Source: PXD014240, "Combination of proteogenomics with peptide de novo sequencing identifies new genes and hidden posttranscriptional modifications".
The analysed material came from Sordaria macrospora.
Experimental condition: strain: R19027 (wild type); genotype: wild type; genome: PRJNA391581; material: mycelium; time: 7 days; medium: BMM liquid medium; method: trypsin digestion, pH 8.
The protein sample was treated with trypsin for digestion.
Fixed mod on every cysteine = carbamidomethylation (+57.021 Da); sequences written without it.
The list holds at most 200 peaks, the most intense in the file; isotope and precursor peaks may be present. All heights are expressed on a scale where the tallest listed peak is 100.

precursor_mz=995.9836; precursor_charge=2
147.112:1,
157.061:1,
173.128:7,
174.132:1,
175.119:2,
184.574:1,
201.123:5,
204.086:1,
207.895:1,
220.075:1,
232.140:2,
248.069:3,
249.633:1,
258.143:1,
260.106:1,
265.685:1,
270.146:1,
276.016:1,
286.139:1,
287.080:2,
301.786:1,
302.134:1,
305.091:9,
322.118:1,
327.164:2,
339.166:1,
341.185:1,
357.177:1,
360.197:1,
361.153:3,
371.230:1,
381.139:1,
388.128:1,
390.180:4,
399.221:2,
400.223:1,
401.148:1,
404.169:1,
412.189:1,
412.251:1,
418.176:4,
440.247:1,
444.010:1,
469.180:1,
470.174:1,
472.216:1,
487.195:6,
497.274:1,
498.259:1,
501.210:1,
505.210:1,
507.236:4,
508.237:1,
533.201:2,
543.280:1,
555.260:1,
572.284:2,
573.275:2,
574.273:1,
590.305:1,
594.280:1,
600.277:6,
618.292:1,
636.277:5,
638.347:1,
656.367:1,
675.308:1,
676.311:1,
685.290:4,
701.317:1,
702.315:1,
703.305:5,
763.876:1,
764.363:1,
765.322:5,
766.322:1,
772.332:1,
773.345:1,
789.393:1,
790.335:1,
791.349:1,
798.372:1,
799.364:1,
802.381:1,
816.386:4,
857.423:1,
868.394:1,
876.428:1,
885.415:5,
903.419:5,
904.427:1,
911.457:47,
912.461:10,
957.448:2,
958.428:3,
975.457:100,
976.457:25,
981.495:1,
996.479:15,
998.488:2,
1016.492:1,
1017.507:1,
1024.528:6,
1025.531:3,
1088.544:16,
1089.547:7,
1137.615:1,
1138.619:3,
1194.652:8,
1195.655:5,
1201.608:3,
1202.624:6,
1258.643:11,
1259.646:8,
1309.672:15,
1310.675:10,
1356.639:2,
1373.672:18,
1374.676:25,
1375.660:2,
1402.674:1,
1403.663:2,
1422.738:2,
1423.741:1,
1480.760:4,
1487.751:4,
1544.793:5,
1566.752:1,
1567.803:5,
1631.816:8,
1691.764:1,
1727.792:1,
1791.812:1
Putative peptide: TVCSGLN[Deamidated]GLIPLEEM[Oxidation]QGR (confidence 0.98)
Calculated mass: 1989.9500 Da
Precursor mass error: +1.3 ppm
Intensity explained: 75%
Organism: Sordaria macrospora
Precursor neutral mass: 1989.953 Da
Ion assignments:
ion	m/z
a2	173.128
a2 isotope	174.132
y1	175.119
b2	201.123
internal CS-CO	220.075
y2	232.140
internal CS	248.069
internal SGL	258.143
internal VC	260.106
internal GLN[Deamidated]	286.139
internal CSG-H2O	287.080
internal CSG	305.091
y3	360.197
b3	361.153
internal LN[Deamidated]GL	399.221
internal LN[Deamidated]GL isotope	400.223
internal CSGL	418.176
b5-H2O	487.195
b5	505.210
y4	507.236
y4 isotope	508.237
b6-H2O	600.277
b6	618.292
y5	636.277
y6-CH4SO	701.317
y6-CH4SO isotope	702.315
y14-NH3++	763.876
y6	765.322
y6 isotope	766.322
b8-H2O	772.332
b8	790.335
b9-H2O	885.415
b9	903.419
b9 isotope	904.427
y8-CH4SO	911.457
y8-CH4SO isotope	912.461
y8-H2O	957.448
y8-NH3	958.428
y8	975.457
y8 isotope	976.457
b10-H2O	998.488
y9	1088.544
y9 isotope	1089.547
y11-CH4SO	1194.652
y11-CH4SO isotope	1195.655
y10	1201.608
y11	1258.643
y11 isotope	1259.646
y12-CH4SO	1309.672
y12-CH4SO isotope	1310.675
y12-NH3	1356.639
y12	1373.672
y12 isotope	1374.676